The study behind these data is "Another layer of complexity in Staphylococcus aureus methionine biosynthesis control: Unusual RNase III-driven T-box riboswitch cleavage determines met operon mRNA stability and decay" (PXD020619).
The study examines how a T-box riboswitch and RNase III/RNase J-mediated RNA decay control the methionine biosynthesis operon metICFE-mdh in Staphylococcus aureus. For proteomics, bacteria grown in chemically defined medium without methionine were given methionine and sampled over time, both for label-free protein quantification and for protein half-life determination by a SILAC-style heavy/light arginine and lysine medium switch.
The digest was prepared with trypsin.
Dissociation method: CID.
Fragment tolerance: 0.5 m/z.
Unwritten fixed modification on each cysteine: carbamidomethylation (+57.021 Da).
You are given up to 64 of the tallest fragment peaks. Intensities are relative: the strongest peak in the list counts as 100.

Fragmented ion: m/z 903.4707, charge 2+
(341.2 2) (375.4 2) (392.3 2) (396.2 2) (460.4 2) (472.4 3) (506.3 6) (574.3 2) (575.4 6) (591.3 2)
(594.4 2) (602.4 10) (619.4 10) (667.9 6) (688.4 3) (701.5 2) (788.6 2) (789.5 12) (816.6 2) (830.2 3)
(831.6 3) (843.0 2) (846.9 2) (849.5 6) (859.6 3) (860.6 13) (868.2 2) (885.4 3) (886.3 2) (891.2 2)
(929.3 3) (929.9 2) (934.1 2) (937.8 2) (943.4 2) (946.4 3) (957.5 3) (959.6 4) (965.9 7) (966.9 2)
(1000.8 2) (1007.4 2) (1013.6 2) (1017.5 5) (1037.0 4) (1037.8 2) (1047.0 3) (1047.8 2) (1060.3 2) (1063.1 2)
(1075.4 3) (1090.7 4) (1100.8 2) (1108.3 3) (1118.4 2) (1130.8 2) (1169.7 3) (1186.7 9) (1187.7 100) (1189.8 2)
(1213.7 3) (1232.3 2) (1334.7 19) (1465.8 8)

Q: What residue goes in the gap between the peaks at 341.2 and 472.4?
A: The two peaks differ by 131.2; this matches methionine (M), residue mass 131.0.

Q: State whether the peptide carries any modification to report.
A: Yep: a heavy SILAC label on R15.

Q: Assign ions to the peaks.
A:
  575.4 y4
  789.5 y6 +TI
  860.6 y7 +A
  959.6 y8 +V
  1187.7 y10 +PM
  1334.7 y11 +F
  667.9 y11²⁺
  1465.8 y12 +M
  341.2 b3 +LNI
  472.4 b4 +M
  619.4 b5 +F
  946.4 b8 +PMV
  1017.5 b9 +A
  1169.7 y10-H2O
  602.4 b5-NH3
  1213.7 b11-H2O

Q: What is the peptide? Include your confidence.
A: LNIMFPMVATINEFR[Label:13C(6)15N(4)]
How sure: confident

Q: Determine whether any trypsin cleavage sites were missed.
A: None were missed.

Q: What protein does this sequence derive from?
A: Phosphoenolpyruvate-protein phosphotransferase (ptsI, P51183), residues 388 to 402 (not unique: other genes encoding it, 3).